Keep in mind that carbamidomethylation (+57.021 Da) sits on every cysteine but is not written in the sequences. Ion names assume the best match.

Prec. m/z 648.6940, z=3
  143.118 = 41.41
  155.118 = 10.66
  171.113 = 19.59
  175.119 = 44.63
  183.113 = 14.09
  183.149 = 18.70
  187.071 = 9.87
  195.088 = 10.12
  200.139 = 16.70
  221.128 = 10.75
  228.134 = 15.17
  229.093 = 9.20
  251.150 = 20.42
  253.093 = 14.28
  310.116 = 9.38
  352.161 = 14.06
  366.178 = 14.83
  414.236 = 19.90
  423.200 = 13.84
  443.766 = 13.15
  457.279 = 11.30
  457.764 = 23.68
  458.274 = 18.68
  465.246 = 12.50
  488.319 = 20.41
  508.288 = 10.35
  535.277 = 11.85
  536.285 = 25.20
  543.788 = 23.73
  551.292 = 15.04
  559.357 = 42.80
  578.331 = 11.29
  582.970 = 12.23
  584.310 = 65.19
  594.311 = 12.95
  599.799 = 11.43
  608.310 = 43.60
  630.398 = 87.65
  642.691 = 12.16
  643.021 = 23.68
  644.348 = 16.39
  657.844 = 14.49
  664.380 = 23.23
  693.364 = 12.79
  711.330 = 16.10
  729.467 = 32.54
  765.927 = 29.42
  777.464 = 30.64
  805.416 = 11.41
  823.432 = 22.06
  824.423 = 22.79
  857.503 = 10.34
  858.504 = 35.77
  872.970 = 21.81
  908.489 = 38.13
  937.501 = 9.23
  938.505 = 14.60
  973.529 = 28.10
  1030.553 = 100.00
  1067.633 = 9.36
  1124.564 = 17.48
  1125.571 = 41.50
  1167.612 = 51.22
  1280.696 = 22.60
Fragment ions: 175.119 y1, 488.319 y4, 559.357 y5, 630.398 y6, 729.467 y7, 858.504 y8, 973.529 y9, 1030.553 y10, 1167.612 y11, 584.310 y11(2+), 1280.696 y12, 765.927 y14(2+), 823.432 y15(2+), 872.970 y16(2+), 908.489 y17(2+), 200.139 b2, 414.236 b4, 551.292 b5, 664.380 b6, 777.464 b7, 457.764 b8(2+), 543.788 b10(2+), 608.310 b11(2+), 657.844 b12(2+), 693.364 b13(2+), 183.113 b2-NH3, 535.277 b10-NH3(2+), 599.799 b11-NH3(2+), 642.691 prec-H2O(3+), 643.021 prec-NH3(3+), 143.118 internal AV-CO, 171.113 internal AV, 195.088 internal HG, 251.150 internal HL, 253.093 internal DH, 310.116 internal HGD, 352.161 internal VDH, 366.178 internal DHL, 423.200 internal AVDH, 465.246 internal VDHL
Best candidate: KAVDHLIHGDEVAATLVR
How sure: confident, 99%
Modifications: none; Chemical formula: C85H142N26O26; Precursor error: +0.7 ppm; Share of listed intensity explained: 76%; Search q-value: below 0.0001; Species: Myxococcus xanthus; Measured neutral mass: 1943.060 Da; Order taken from the database: T15-V17

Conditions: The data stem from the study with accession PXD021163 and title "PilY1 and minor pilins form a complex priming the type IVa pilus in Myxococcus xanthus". The sample material stems from Myxococcus xanthus DK 1622. Sample conditions: strain: DK1622 derivative. The protease here was trypsin. Analysis was carried out on Q Exactive.